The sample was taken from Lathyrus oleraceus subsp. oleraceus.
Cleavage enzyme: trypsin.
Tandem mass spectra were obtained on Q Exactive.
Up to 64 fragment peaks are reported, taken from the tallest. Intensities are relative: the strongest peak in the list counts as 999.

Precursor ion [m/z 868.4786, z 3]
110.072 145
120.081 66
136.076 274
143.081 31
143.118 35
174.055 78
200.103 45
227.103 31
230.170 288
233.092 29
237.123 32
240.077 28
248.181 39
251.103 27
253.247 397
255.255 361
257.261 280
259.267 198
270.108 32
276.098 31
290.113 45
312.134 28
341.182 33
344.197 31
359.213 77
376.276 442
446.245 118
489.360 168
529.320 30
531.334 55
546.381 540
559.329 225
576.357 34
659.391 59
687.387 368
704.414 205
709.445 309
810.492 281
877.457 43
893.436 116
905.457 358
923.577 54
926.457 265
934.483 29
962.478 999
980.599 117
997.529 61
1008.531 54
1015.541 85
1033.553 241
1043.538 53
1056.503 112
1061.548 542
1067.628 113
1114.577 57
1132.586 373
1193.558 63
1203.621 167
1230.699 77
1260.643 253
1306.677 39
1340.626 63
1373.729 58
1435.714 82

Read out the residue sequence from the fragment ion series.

The precursor m/z of 868.4786 at charge 3+ translates to a neutral mass of 2602.414 Da.

The y ions, taken from the C-terminus, build up from water plus a proton (19.018):
y1 376.276: +357.258 = K(+229.16)
y2 489.360: +113.084 = L/I
y3 546.381: +57.021 = G
y4 709.445: +163.064 = Y
y5 810.492: +101.047 = T
y6 923.577: +113.085 = L/I
y7 980.599: +57.022 = G
y8 1067.628: +87.029 = S
y9 1230.699: +163.071 = Y
MH+ minus the last y ion: 1372.72 = unidentified residues

Here is the b series, read from the N-terminus and starting from a proton (1.007):
b1 359.213: +358.206 = E with the terminal +229.16
b2 446.245: +87.032 = S
b3 559.329: +113.084 = L/I
b4 687.387: +128.058 = Q
b(n) 905.457: +218.070 = maybe A + M(+15.99), or M + S; order not shown
b(n) 962.478: +57.021 = G
b(n) 1061.548: +99.070 = V
b(n) 1132.586: +71.038 = A
b(n) 1203.621: +71.035 = A
b(n) 1260.643: +57.022 = G
b(n) 1373.729: +113.086 = L/I

Partial sequence: (tmt)-ESLQ[218.070 Da]GVAAGLYSGLTYGLK(tmt). Any L could be I.

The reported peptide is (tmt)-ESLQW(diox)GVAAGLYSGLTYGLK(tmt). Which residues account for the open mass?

218.070: W(diox), 218.069 by calculation
The whole peptide comes to 2602.405 Da, against 2602.414 measured.

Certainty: fairly high, 90%
Peak assignments: 136.08 imm(Y); 143.08 int. AA; 200.10 int. AAG; 230.17 intact tag; 233.09 int. YS-H2O; 251.10 int. YS; 276.10 int. W(diox)G; 359.21 b1; 376.28 y1; 446.25 b2; 489.36 y2; 531.33 a3; 546.38 y3; 559.33 b3; 659.39 a4; 687.39 b4; 709.45 y4; 810.49 y5; 877.46 a5; 905.46 b5; 923.58 y6; 934.48 a6; 962.48 b6; 980.60 y7; 1033.55 a7; 1043.54 b7-H2O; 1061.55 b7; 1067.63 y8; 1114.58 b8-H2O; 1132.59 b8; 1203.62 b9; 1230.70 y9; 1260.64 b10; 1373.73 b11